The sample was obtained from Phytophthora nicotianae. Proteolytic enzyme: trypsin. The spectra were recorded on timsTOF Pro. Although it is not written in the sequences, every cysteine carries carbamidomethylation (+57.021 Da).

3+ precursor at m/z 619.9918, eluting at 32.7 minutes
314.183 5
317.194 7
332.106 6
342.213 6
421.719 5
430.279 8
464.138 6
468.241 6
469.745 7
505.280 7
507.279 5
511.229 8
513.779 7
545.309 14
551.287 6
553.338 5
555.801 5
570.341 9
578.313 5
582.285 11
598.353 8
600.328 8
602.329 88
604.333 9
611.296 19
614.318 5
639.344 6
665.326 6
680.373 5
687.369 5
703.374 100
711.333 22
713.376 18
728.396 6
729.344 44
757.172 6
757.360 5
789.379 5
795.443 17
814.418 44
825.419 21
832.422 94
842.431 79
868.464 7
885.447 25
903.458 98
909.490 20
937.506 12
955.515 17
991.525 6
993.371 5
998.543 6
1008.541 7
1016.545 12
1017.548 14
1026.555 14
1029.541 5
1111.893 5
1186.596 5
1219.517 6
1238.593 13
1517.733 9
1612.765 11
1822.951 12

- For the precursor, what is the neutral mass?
  1856.954 Da; that is (m/z − 1.00728) times 3.

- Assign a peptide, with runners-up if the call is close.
  - EDKLNELLAETGDIAAR (confident)

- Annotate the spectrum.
  y3 at 317.194, b7^2 at 421.719, y4 at 430.279, b8-17^2 at 469.745, b9^2 at 513.779, y5 at 545.309, b5-18 at 582.285, y6 at 602.329, precursor-17^3 at 614.318, y7 at 703.374, b6-18 at 711.333, b6 at 729.344, y8-18 at 814.418, y8 at 832.422, b7 at 842.431, y9-18 at 885.447, y9 at 903.458, b8-18 at 937.506, b8 at 955.515, y10-18 at 998.543, b9-18 at 1008.541, y10 at 1016.545, y10 13C at 1017.548, b9 at 1026.555

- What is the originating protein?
  Dynamin GTPase (L915_14329, W2KMW5), residues 661 to 677; number of other genes with the same peptide: 1.